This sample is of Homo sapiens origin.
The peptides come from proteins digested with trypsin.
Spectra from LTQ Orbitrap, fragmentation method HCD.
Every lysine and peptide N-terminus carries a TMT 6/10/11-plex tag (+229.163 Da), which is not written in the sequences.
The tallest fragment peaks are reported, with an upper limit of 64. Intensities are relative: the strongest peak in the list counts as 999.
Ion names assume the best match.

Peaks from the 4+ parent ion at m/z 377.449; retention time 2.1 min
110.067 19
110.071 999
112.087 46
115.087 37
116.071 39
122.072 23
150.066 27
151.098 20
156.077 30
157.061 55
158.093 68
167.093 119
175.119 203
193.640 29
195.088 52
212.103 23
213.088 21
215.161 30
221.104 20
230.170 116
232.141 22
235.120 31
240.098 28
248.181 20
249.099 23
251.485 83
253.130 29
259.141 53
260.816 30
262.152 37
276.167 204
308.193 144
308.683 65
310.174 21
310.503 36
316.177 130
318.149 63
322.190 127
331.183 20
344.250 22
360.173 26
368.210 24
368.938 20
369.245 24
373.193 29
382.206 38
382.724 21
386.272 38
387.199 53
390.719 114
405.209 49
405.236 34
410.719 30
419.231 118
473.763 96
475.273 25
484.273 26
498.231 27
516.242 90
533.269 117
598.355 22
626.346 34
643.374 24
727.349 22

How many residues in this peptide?
10 residues in total.

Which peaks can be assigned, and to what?
y1 +R (175.12); y2 +T (276.17); y3 +E (405.21); y4 +Q (533.27); y6 +GH (727.35); b1 +R (386.27); b1++ (193.64); b3 +QE (643.37); b3++ (322.19); b4++ +H (390.72); b4+++ (260.82); b5++ +G (419.23); y1-NH3 (158.09); y2-NH3 (259.14); y3-H2O (387.20); y4-NH3 (516.24); b3-NH3 (626.35); b4-NH3++ (382.21); b5-NH3++ (410.72); precursor-NH3++++ (373.19); HG-CO internal (167.09); HG internal (195.09); immonium H (110.07); immonium R-NH3 (112.09); intact tag (230.17)

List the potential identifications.
1. RQEHGHQETR, 99%

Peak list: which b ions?
b1, b3, b4 and b5.

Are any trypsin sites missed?
Number missed: 1, directly after R1.

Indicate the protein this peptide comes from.
Pre-mRNA-splicing factor CWC22 homolog (CWC22, Q9HCG8), residues 748 to 757.